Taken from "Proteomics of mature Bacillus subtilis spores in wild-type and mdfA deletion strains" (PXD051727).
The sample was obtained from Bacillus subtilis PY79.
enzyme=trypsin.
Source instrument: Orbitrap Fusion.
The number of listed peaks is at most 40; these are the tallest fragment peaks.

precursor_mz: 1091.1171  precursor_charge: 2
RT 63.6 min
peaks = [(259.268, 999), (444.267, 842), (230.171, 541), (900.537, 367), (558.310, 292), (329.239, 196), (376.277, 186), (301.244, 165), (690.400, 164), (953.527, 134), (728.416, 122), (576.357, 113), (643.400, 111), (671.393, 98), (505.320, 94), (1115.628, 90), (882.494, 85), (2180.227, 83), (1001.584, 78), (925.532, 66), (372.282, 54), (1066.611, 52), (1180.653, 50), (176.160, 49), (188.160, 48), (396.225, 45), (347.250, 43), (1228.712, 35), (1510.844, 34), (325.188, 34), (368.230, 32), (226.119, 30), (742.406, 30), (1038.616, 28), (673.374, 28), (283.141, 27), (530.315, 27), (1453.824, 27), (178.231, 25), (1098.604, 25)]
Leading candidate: (+229.16)-VN(+0.98)NIGPGAINTPINAEK(+229.16)
Certainty: 0.98
Competing matches: none
PTMs: a TMT 6/10/11-plex tag on the N-terminus, deamidation on N2 and a TMT 6/10/11-plex tag on K17
Precursor error: -0.5 ppm
Explained intensity: 75%
Cleavages seen: 14 of 16
Protein: Glucose 1-dehydrogenase (gdh, P12310)
Protein positions: 183-199
Precursor neutral mass: 2180.220 Da
Identified fragments: 376.277: y1 | 505.320: y2 | 576.357: y3 | 690.400: y4 | 900.537: y6 | 1001.584: y7 | 1115.628: y8 | 1228.712: y9 | 1453.824: y12 | 1510.844: y13 | 329.239: b1 | 444.267: b2 | 558.310: b3 | 671.393: b4 | 728.416: b5 | 882.494: b7 | 953.527: b8 | 1066.611: b9 | 1180.653: b10 | 673.374: y4-NH3 | 1098.604: y8-NH3 | 301.244: a1 | 530.315: a3 | 643.400: a4 | 925.532: a8 | 1038.616: a9 | 226.119: internal-PGA | 283.141: internal-GPGA | 325.188: internal-PIN | 396.225: internal-PINA | 230.171: intact tag